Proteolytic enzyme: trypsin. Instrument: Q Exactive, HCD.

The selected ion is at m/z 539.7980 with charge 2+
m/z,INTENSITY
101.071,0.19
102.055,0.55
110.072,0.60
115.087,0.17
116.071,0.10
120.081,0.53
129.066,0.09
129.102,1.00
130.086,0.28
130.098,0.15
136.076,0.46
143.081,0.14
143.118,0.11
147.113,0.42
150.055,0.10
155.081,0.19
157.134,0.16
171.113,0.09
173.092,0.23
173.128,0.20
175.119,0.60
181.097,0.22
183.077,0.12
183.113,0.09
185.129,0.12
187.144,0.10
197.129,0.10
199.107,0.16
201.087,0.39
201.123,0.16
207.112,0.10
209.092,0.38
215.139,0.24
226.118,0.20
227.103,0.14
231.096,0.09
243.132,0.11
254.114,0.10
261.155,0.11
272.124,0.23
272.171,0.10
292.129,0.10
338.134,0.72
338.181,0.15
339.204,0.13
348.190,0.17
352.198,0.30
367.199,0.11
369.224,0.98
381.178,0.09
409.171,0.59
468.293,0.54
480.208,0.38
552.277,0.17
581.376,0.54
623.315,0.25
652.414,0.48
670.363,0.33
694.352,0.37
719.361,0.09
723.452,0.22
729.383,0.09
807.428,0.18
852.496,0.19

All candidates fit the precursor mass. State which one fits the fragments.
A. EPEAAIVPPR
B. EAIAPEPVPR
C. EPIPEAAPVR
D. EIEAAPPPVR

Candidate A. Matches (b and y ions) = 10 for A, 5 for B, 3 for C and 3 for D.

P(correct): 99%
Matched peaks: 175.119 is y_1; 272.171 is y_2; 369.224 is y_3; 468.293 is y_4; 581.376 is y_5; 652.414 is y_6; 723.452 is y_7; 852.496 is y_8; 227.103 is b_2; 807.428 is b_8; 352.198 is y_3-NH3; 209.092 is b_2-H2O; 338.134 is b_3-H2O; 409.171 is b_4-H2O; 480.208 is b_5-H2O; 102.055 is a_1; 199.107 is a_2; 115.087 is int AA-CO; 143.081 is int AA; 157.134 is int AI-CO; 173.092 is int EA-CO; 183.077 is int EA-H2O; 185.129 is int AI; 197.129 is int VP; 201.087 is int EA; 254.114 is int EAA-H2O; 272.124 is int EAA